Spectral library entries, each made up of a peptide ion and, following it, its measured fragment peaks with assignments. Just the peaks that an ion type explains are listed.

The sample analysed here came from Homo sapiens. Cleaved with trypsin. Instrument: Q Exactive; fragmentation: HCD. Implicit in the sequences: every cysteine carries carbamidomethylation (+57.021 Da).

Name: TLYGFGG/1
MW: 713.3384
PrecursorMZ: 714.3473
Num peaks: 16
86.096 29 immonium L/I
120.081 84 immonium F
136.076 57 immonium Y
177.102 17 internal GF-CO
187.144 55 a2
205.097 33 internal GF
215.139 100 b2
221.092 22 internal YG
280.129 40 y3
319.138 9 y4-H2O
337.151 19 y4
368.161 24 internal YGF
425.181 13 internal YGFG
435.222 25 b4
500.212 32 y5
564.282 10 b5-H2O
Est. probability: 95%